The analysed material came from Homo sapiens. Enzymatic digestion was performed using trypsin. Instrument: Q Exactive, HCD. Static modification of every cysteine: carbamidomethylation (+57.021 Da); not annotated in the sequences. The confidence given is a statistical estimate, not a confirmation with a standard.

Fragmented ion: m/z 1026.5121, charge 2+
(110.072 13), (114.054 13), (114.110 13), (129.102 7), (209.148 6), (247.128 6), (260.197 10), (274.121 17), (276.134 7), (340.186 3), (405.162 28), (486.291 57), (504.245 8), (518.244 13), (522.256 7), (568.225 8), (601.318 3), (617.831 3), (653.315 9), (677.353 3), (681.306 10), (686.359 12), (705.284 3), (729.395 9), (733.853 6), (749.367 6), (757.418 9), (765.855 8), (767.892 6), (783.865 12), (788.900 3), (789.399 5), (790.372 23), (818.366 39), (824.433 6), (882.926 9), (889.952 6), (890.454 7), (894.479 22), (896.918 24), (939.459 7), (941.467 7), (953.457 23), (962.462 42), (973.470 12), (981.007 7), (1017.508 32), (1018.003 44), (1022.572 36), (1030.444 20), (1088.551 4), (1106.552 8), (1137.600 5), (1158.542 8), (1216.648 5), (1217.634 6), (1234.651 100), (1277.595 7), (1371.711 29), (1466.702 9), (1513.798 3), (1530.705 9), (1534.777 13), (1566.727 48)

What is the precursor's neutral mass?
That works out to 2051.010 Da: (m/z − 1.00728) × 2.

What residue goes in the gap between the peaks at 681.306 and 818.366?
The gap equals 137.060 and corresponds to histidine (H), which has a residue mass of 137.059.

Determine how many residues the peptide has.
16 amino acid residues.

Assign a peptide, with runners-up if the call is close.
LCMLYHPDKHRDPELK - 99%

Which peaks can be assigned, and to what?
110.072 is imm. H | 129.102 is y1-H2O | 260.197 is y2 | 274.121 is b2 | 340.186 is internal PEL | 405.162 is b3 | 486.291 is y4 | 518.244 is b4 | 568.225 is internal CMLY | 601.318 is y5 | 617.831 is y10^2 | 653.315 is a5 | 677.353 is y11-H2O^2 | 681.306 is b5 | 686.359 is y11^2 | 749.367 is internal PDKHRD | 757.418 is y6 | 767.892 is y12^2 | 783.865 is b12^2 | 790.372 is a6 | 818.366 is b6 | 824.433 is y13^2 | 889.952 is y14^2 | 890.454 is y14^2 13C | 894.479 is y7 | 896.918 is b14^2 | 953.457 is b15^2 | 1017.508 is parent-H2O^2 | 1018.003 is parent-NH3^2 | 1022.572 is y8 | 1030.444 is b8 | 1137.600 is y9 | 1158.542 is b9 | 1216.648 is y10-H2O | 1217.634 is y10-NH3 | 1234.651 is y10 | 1277.595 is b10-H2O | 1371.711 is y11 | 1534.777 is y12 | 1566.727 is b12

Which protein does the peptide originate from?
DnaJ homolog subfamily C member 11 (DNAJC11, Q9NVH1), residues 37 to 52.

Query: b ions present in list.
b2, b3, b4, b5, b6, b8, b9, b12, b14 and b15.

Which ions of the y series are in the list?
y2, y4, y5, y6, y7, y8, y9, y10, y11, y12, y13 and y14.